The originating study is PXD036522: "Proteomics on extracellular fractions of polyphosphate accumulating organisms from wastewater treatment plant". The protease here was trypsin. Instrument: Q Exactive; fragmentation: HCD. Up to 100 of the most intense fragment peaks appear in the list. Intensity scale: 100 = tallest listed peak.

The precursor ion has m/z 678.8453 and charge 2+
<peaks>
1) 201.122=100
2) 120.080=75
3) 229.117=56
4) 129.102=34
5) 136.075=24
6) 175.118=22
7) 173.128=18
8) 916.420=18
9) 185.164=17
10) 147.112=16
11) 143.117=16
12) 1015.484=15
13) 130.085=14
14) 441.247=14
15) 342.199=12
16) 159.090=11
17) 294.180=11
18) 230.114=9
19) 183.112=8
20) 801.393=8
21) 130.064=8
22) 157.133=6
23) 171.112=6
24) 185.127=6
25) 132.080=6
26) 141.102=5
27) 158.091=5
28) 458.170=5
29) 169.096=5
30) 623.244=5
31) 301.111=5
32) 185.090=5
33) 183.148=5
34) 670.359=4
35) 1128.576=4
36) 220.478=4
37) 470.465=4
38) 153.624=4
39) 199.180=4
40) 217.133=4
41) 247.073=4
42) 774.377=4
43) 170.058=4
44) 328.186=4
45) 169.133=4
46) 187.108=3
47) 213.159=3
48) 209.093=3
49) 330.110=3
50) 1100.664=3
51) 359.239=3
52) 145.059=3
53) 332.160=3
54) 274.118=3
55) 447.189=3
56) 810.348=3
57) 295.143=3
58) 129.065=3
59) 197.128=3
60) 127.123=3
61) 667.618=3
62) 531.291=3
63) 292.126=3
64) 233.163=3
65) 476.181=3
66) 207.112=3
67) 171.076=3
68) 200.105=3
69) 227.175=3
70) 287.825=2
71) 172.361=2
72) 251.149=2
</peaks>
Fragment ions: 147.112 = y1, 294.180 = y2, 441.247 = y3, 670.359 = y5, 801.393 = y6, 916.420 = y7, 1015.484 = y8, 1128.576 = y9, 229.117 = b2, 342.199 = b3, 129.102 = y1-H2O, 130.085 = y1-NH3, 201.122 = a2, 185.164 = int. IV-CO, 199.180 = int. LI-CO, 213.159 = int. IV, 227.175 = int. LI, 230.114 = int. TQ, 247.073 = int. DM, 295.143 = int. FF, 328.186 = int. IVD, 447.189 = int. VDMT, 476.181 = int. DMTQ, 120.080 = imm F
Candidates:
1) DLIVDMTQFFK (firm, 99%)
Cleavages seen: 8 of 10
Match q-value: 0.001